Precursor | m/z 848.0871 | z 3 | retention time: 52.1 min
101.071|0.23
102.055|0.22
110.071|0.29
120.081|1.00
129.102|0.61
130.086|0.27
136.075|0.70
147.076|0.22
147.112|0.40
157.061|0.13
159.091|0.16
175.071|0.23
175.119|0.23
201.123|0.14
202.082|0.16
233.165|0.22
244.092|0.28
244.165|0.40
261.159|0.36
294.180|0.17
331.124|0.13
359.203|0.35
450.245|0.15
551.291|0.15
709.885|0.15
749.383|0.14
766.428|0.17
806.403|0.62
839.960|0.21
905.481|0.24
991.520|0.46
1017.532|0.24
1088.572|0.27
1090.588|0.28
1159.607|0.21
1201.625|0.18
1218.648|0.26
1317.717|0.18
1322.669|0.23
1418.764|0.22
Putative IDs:
  SSSNEEVMFLTVQVK(cam)GPTQEFK | 0.90
Modifications: carbamidomethylation on K15; Calculated monoisotopic mass: 2541.2421 Da; Error: -1.0 ppm; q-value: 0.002; Protein match: Alpha-2-macroglobulin (A2M, P01023); Location: 94-115; Taxon: Homo sapiens; Stretches of unproven order: S3-V7, P17-E20
Annotated peaks:
101.071: imm(Q)
102.055: imm(E)
120.081: imm(F)
129.102: y1-H2O
130.086: y1-NH3
147.076: a2
147.112: y1
157.061: b2-H2O
175.071: b2
201.123: internal TV
202.082: internal SN
233.165: internal FL-CO
244.092: b3-H2O
261.159: internal FL
294.180: y2
331.124: internal SNE
709.885: y12++
749.383: y6
766.428: y13++
806.403: y7
839.960: y14++
905.481: y15++
991.520: y8
1090.588: y9
1201.625: y10-NH3
1218.648: y10
1317.717: y11
1418.764: y12

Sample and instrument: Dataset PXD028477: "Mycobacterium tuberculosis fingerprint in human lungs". The study's record names Homo sapiens and Mycobacterium tuberculosis H37Rv. Sample details: material: exhaled breath condensate; extract: total protein, trypsin digest. enzyme=trypsin. Run on Q Exactive HF-X.